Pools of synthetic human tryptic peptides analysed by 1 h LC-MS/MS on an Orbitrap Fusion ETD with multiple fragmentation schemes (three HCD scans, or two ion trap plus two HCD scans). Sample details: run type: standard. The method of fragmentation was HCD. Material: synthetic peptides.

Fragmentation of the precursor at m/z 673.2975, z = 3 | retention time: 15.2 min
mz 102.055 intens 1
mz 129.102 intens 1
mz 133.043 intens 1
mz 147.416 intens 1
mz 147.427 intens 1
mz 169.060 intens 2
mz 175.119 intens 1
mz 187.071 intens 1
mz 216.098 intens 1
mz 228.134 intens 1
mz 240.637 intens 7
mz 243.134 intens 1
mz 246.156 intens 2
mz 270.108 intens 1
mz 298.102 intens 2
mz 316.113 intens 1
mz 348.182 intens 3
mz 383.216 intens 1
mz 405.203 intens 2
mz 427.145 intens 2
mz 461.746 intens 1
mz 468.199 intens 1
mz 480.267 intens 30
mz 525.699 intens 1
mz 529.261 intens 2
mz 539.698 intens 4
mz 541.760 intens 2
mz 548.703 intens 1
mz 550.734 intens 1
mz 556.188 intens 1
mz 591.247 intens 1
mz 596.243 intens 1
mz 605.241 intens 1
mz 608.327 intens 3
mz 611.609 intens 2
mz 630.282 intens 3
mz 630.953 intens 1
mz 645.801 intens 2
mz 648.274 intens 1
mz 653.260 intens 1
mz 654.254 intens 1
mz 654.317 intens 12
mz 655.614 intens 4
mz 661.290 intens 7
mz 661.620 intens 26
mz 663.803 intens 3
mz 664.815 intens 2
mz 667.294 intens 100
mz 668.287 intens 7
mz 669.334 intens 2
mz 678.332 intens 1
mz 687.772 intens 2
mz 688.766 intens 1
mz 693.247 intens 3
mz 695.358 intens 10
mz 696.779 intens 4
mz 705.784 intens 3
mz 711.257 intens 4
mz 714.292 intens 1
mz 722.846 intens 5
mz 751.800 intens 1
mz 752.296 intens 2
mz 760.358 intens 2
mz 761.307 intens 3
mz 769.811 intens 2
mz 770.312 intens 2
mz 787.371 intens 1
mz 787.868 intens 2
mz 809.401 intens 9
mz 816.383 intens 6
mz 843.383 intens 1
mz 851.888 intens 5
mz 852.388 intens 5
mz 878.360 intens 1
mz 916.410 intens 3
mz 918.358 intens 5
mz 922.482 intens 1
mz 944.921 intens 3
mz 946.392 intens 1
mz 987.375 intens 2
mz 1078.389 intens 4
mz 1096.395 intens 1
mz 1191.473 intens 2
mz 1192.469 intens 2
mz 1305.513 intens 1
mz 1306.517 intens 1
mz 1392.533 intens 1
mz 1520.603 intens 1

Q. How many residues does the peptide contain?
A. It has 17 residues.

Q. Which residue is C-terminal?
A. Arginine, R.

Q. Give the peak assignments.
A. y1 +R (175.119), y2 +A (246.156), y3 +H (383.216), y4 +P (480.267), y4++ (240.637), y5 +Q (608.327), y6 +S (695.358), y6++ (348.182), y7 +N (809.401), y7++ (405.203), y8 +L (922.482), y8++ (461.746), y9++ +C[+57.0215] (541.760), y11++ +PQ (654.317), y12++ +H (722.846), y13++ +E (787.371), y14++ +E (851.888), y15++ +E (916.410), y16++ +G (944.921), y16+++ (630.282), b2 +EG (187.071), b3 +E (316.113), b6 +EEH (711.257), b9 +PQC[+57.0215] (1096.395), b9++ (548.703), b10++ +L (605.241), b12++ +NS (705.784), b13++ +Q (769.811), y6-NH3 (678.332), y11-NH3++ (645.801), y14-NH3++ (843.383), b2-H2O (169.060), b3-H2O (298.102), b4-H2O (427.145), b5-H2O (556.188), b6-H2O (693.247), b8-H2O (918.358), b9-H2O (1078.389), b9-H2O++ (539.698), b10-H2O (1191.473), b10-H2O++ (596.243), b11-H2O (1305.513), b11-H2O++ (653.260), b12-H2O++ (696.779), b13-H2O (1520.603), b15-NH3++ (878.360), a1 (102.055), p-H2O+++ (667.294), internal-SQ (216.098), internal-LN (228.134), Imm-C(cam) (133.043), b13++ M+1 (770.312), y14++ M+1 (852.388), b10-H2O M+1 (1192.469), b11-H2O M+1 (1306.517)

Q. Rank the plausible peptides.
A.
1) EGEEEHPQC[+57.0215]LNSQPHAR	99%